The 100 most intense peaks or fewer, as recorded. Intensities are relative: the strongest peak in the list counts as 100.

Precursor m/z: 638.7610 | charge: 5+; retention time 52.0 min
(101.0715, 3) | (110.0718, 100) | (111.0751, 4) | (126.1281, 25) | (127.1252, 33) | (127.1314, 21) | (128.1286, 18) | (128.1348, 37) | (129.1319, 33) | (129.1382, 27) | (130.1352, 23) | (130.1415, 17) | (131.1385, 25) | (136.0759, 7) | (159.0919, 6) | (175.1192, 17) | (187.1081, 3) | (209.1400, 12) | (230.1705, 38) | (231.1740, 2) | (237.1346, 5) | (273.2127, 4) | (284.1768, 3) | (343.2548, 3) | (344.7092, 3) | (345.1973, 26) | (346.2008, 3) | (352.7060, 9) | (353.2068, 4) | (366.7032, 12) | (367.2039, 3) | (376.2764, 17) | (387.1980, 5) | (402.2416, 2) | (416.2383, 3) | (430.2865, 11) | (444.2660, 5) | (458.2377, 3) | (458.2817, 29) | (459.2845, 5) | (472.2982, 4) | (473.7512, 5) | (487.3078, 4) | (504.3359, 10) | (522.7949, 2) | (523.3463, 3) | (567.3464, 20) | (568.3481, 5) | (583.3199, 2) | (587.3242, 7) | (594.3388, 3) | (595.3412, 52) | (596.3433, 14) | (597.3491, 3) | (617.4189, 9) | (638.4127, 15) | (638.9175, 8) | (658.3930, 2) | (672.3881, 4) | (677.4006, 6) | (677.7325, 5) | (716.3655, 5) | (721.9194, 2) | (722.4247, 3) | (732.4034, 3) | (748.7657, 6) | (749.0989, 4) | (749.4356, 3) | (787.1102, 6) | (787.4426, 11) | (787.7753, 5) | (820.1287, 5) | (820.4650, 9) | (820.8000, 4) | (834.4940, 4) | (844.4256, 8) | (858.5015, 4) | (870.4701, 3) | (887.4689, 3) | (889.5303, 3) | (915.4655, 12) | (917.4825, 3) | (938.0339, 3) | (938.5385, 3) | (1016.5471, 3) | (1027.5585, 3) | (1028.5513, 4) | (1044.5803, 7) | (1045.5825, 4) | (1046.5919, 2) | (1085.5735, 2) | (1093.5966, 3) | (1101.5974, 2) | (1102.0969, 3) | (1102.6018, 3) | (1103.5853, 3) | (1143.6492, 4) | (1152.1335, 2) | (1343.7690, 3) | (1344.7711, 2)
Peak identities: 175.1192 y1+, 387.1980 y3+, 858.5015 y5+, 1044.5803 y6+, 522.7949 y6++, 1143.6492 y7+, 1343.7690 y9+, 672.3881 y9++, 721.9194 y10++, 677.4006 y13+++, 748.7657 y15+++, 787.1102 y16+++, 820.1287 y17+++, 345.1973 b1+, 458.2817 b2+, 595.3412 b3+, 732.4034 b4+, 366.7032 b4++, 416.2383 b5++, 473.7512 b6++, 583.3199 b11+++, 1027.5585 b7-H2O+, 430.2865 a2+, 567.3464 a3+, 187.1081 int. VS, 209.1400 int. HV-CO, 237.1346 int. HV, 658.3930 int. WNK[+229.1629], 110.0718 imm. H, 159.0919 imm. W, 230.1705 cleaved tag, 126.1281 reporter, 127.1252 reporter, 127.1314 reporter, 128.1286 reporter, 128.1348 reporter, 129.1319 reporter, 129.1382 reporter, 130.1352 reporter, 130.1415 reporter, 131.1385 reporter, 111.0751 imm. H isotope, 231.1740 cleaved tag isotope, 346.2008 b1+ isotope, 367.2039 b4++ isotope, 459.2845 b2+ isotope, 568.3481 a3+ isotope, 596.3433 b3+ isotope, 597.3491 b3+ 2nd isotope, 677.7325 y13+++ isotope, 722.4247 y10++ isotope, 749.0989 y15+++ isotope, 749.4356 y15+++ 2nd isotope, 787.4426 y16+++ isotope, 787.7753 y16+++ 2nd isotope, 820.4650 y17+++ isotope, 820.8000 y17+++ 2nd isotope, 1045.5825 y6+ isotope, 1046.5919 y6+ 2nd isotope, 1344.7711 y9+ isotope
Ranked matches:
- [+229.1629]-DLHHVDVDK[+229.1629]TEVSLVWNK[+229.1629]PDR - 0.99
Mods: a TMT 6/10/11-plex tag on the N-terminus, a TMT 6/10/11-plex tag on K9 and a TMT 6/10/11-plex tag on K18
Chemical formula: C134[13C]12H232N35[15N]3O41
Precursor mass error: +4.2 ppm
Bond coverage: 14 of 20
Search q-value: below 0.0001
Protein: Titin (Ttn, A2ASS6)
Apparently also in the isolation window: [+229.1629]-IEDEQALGSQLQK[+229.1629] (3+, m/z 639.70): 376.2764 y1+, 472.2982 b2+, 504.3359 y2+, 587.3242 b3+, 617.4189 y3+, 716.3655 b4+, 844.4256 b5+, 889.5303 y6+, 915.4655 b6+, 1028.5513 b7+, 1085.5735 b8+

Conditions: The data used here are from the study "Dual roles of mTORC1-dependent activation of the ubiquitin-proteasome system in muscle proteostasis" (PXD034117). This sample is of Mus musculus origin. Proteolysis was carried out with trypsin. Run on Q Exactive HF.